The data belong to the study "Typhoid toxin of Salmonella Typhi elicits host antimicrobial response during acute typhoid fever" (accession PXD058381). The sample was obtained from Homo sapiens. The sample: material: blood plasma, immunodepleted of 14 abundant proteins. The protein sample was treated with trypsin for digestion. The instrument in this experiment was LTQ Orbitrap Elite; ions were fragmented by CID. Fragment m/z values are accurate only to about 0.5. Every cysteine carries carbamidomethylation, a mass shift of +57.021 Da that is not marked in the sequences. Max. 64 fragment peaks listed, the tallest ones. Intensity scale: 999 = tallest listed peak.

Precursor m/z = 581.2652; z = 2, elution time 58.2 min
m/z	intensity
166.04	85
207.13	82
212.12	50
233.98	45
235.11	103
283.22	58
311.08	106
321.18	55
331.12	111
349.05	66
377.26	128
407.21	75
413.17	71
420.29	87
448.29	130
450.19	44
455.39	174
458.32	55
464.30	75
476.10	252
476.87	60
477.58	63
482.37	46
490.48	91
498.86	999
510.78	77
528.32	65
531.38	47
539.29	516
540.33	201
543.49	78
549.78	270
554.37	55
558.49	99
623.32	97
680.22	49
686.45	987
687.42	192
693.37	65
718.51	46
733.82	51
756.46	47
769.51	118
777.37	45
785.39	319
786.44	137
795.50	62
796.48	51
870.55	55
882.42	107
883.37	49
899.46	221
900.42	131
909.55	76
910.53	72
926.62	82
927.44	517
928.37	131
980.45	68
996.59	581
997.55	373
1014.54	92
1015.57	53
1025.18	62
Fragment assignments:
ion	m/z
b1	166.04
a2	235.11
b3	377.26
a4	448.29
b4-H2O	458.32
y3-H2O	464.30
y3	482.37
y8 2+	498.86
y4	539.29
y4 M+1	540.33
b5	623.32
b6	680.22
y5	686.45
y5 M+1	687.42
y6	785.39
y6 M+1	786.44
y7-NH3	882.42
y7-NH3 M+1	883.37
y7	899.46
y7 M+1	900.42
y8	996.59
y8 M+1	997.55
Putative IDs: {"(+27.99)-HPNVFGFCR": "very likely"}
Mass error: -2.3 ppm
Cleavages seen: 6 of 8
Species: Homo sapiens
Residues the ladder does not order: F7-R9